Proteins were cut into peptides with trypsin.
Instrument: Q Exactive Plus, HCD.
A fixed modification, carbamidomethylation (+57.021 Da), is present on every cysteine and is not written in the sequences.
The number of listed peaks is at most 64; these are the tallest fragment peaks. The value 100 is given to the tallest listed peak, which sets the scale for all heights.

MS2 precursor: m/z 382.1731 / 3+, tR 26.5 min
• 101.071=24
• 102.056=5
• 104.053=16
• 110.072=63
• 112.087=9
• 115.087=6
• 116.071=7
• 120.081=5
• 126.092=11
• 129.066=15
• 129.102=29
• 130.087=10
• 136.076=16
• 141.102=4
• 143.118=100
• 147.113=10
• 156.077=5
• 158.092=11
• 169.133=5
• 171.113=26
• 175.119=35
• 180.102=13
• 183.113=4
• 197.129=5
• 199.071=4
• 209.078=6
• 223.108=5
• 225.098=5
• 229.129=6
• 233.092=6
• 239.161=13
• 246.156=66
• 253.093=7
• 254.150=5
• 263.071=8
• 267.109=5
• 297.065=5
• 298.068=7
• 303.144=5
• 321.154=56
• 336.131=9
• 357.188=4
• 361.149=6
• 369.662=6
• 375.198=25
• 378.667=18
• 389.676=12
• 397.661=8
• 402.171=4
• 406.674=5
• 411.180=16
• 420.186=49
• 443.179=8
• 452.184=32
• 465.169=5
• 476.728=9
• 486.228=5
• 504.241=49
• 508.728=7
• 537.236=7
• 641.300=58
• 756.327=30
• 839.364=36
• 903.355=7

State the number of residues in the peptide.
Number of residues: 10.

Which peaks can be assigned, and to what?
a2 101.071
E immonium 102.056
M immonium 104.053
H immonium 110.072
R-NH3 immonium 112.087
b2 129.066
int GI-CO 143.118
y1-NH3 158.092
int GI 171.113
y1 175.119
int DH-CO 225.098
y2-NH3 229.129
y2 246.156
int DH 253.093
int M[Oxidation]D 263.071
int HE 267.109
y5^2+ 321.154
y3-H2O 357.188
y6-H2O^2+ 369.662
y3 375.198
y6^2+ 378.667
y7-CH4SO^2+ 420.186
y7-H2O^2+ 443.179
y7^2+ 452.184
y8-CH4SO^2+ 476.728
y4-H2O 486.228
y4 504.241
y8^2+ 508.728
y9^2+ 537.236
y5 641.300
y6 756.327
y7-CH4SO 839.364
y7 903.355

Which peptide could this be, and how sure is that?
AGIM[Oxidation]DHEEAR
Estimated probability: 99%
Also possible: n/a

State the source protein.
Small ribosomal subunit protein uS8z/uS8w (RPS15AA, P42798), residues 108 to 117; it is shared, with other genes numbering 6.